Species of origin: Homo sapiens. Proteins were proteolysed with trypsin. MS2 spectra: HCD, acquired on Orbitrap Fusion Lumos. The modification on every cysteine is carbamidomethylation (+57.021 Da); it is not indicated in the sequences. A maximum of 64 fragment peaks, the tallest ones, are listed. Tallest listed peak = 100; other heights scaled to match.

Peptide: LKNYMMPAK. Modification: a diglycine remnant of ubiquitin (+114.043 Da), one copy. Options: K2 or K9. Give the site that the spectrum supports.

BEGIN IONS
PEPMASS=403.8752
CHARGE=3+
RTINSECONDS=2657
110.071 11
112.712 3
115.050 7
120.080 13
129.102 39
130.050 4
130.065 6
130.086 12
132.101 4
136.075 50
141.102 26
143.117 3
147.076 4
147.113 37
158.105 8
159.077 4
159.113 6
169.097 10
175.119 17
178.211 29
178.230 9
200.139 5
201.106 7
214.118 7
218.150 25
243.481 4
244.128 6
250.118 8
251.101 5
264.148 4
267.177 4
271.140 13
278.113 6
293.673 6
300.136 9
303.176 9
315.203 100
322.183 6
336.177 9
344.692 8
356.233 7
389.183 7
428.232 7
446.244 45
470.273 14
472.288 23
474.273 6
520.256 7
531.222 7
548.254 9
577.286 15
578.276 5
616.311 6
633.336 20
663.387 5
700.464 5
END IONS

Site assignment: K2 (LK[GG]NYMMPAK). Supporting ion data: y1 at 147.113, y3 at 315.203 and y4 at 446.244. Fit: K2, not K9.

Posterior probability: 99%
Marked peaks: 129.102 = y1-H2O, 130.086 = y1-NH3, 136.075 = Y immonium, 141.102 = internal-PA-CO, 147.113 = y1, 158.105 = y3++, 169.097 = internal-PA, 200.139 = y2-H2O, 218.150 = y2, 250.118 = internal-NY-CO, 278.113 = internal-NY, 300.136 = internal-MPA, 315.203 = y3, 356.233 = b2, 428.232 = y4-H2O, 446.244 = y4, 470.273 = b3, 577.286 = y5, 616.311 = b4-NH3, 633.336 = b4